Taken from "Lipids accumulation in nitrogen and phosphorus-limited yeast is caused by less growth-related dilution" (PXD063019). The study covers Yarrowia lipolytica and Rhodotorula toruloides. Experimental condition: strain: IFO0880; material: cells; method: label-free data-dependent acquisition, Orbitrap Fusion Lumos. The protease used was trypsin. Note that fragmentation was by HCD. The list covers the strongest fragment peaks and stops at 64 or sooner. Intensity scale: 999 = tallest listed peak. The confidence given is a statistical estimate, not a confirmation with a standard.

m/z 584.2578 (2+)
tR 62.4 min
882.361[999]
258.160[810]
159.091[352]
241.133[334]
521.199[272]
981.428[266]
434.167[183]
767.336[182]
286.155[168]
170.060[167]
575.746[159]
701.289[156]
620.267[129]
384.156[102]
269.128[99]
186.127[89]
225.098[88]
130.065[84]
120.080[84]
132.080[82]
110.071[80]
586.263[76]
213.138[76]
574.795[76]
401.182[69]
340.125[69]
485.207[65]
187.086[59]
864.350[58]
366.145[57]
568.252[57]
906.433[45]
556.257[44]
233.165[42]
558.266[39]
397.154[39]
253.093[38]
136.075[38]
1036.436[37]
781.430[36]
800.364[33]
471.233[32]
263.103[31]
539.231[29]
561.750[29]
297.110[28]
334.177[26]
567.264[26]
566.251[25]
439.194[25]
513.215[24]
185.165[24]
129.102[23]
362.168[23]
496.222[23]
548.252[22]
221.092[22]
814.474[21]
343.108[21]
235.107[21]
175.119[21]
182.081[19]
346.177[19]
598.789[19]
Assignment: WVDFVSHDY (confidence 0.99)
Mods: none
Formula: C56H70N12O16
Monoisotopic mass: 1166.5033 Da
Mass error: -1.9 ppm
Explained intensity: 66%
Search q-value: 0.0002
Precursor neutral mass: 1166.501 Da
Fragment matches: 882.361 y7, 258.160 a2, 159.091 immonium W, 521.199 y4, 981.428 y8, 434.167 y3, 767.336 y6, 286.155 b2, 575.746 parent-NH3²⁺, 620.267 y5, 225.098 int(SH), 120.080 immonium F, 110.071 immonium H, 401.182 b3, 340.125 int(SHD), 864.350 y7-H2O, 253.093 int(HD), 136.075 immonium Y, 471.233 int(FVSH), 263.103 int(DF), 297.110 y2, 334.177 int(FVS), 439.194 int(VSHD), 362.168 int(VDF), 548.252 b4, 235.107 int(DF-CO), 182.081 y1